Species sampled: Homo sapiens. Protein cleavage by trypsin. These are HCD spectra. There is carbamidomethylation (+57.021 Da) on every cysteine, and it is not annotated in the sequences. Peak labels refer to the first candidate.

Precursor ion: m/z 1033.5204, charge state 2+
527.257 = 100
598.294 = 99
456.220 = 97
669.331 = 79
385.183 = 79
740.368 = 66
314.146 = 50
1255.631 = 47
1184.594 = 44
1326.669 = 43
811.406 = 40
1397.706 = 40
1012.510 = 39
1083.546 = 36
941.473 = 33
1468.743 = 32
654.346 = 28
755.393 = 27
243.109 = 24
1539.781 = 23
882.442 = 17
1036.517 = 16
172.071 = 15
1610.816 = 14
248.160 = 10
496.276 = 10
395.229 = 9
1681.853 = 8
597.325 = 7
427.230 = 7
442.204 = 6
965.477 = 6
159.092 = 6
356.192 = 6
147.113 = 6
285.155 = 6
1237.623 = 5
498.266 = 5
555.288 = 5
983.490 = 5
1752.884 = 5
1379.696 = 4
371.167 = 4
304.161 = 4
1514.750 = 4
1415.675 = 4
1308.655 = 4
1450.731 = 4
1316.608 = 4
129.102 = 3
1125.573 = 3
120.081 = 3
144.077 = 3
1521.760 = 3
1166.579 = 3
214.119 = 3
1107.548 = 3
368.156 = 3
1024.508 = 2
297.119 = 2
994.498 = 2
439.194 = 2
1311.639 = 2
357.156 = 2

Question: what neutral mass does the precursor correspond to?
M = (m/z − 1.00728) × 2 = 2065.026 Da.

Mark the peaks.
mz,ion
120.081,Imm-F
129.102,y1-H2O+
144.077,a1+
147.113,y1+
159.092,Imm-W
172.071,b1+
214.119,int(AAA)
243.109,b2+
248.160,y2+
285.155,int(AAAA)
297.119,b3-NH3+
314.146,b3+
368.156,b4-NH3+
385.183,b4+
395.229,y3+
439.194,b5-NH3+
456.220,b5+
496.276,y4+
527.257,b6+
597.325,y5+
598.294,b7+
654.346,y6+
669.331,b8+
740.368,b9+
755.393,y7+
811.406,b10+
882.442,b11+
941.473,y8+
965.477,b12-H2O+
983.490,b12+
994.498,y9-H2O+
1012.510,y9+
1024.508,precursor-H2O++
1036.517,b13-H2O+
1083.546,y10+
1107.548,b14-H2O+
1125.573,b14+
1166.579,y11-H2O+
1184.594,y11+
1237.623,y12-H2O+
1255.631,y12+
1308.655,y13-H2O+
1311.639,b15+
1326.669,y13+
1379.696,y14-H2O+
1397.706,y14+
1450.731,y15-H2O+
1468.743,y15+
1521.760,y16-H2O+
1539.781,y16+
1610.816,y17+
1681.853,y18+
1752.884,y19+

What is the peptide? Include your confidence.
#1 (carb)-QAAAAAAAAAATAAWTGTTFTK (prob. 0.99)

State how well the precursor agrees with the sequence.
Calc. m/z 1033.5187, error +1.6 ppm.

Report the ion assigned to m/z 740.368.
The peak at m/z 740.368 belongs to b9+, i.e. the first 9 residues (QAAAAAAAA), charge 1+.

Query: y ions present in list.
y1, y2, y3, y4, y5, y6, y7, y8, y9, y10, y11, y12, y13, y14, y15, y16, y17, y18 and y19.